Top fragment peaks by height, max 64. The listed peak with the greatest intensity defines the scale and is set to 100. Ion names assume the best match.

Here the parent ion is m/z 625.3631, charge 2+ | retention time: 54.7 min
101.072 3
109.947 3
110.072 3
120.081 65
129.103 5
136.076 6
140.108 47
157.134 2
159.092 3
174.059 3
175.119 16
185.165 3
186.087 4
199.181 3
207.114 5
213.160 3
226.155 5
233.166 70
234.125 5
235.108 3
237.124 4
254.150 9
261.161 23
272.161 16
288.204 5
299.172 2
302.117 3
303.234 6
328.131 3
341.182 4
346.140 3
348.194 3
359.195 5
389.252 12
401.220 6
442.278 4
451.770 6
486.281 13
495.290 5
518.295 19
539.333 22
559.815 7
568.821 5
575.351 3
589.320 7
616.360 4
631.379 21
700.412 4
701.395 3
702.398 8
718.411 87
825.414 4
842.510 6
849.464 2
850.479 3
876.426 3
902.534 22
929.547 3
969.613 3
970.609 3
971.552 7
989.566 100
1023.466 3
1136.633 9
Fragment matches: 175.119 (y1), 288.204 (y2), 389.252 (y3), 518.295 (y4), 631.379 (y5), 718.411 (y6), 902.534 (y7), 451.770 (y7 2+), 989.566 (y8), 495.290 (y8 2+), 1136.633 (y9), 568.821 (y9 2+), 261.161 (b2), 348.194 (b3), 971.552 (y8-H2O), 486.281 (y8-H2O 2+), 559.815 (y9-H2O 2+), 233.166 (a2), 616.360 (parent-H2O 2+), 207.114 (internal FS-CO), 235.108 (internal FS), 254.150 (internal SK(+56.03)-H2O), 272.161 (internal SK(+56.03)), 341.182 (internal SK(+56.03)S-H2O), 359.195 (internal SK(+56.03)S), 120.081 (imm. F)
Suggested sequence: LFSK(+56.03)SIETLR, strong
Formula: C57H96N14O17; Monoisotopic mass: 1248.7078 Da; Error: +3.1 ppm; Intensity explained: 73%; Bonds covered: 9 of 9; Source protein: SUMO-activating enzyme subunit 2 (UBA2, Q9UBT2); Location: 321-330; Order not shown by the fragments: none

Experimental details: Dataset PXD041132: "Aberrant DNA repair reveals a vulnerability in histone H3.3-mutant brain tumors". The sample was sourced from Homo sapiens. Total extracts run on SDS-PAGE; histone and SNAP-H3.3 bands excised, propionylated, trypsin digested, C8 StageTip cleaned; C18 nanoLC 50-min gradient, Q Exactive HF DDA top10. Experimental condition: strain: U2OS; material: cells (histone gel bands from total extract). Proteins were digested with trypsin. Mass spectrometer: Q Exactive HF. Fragmentation method: HCD.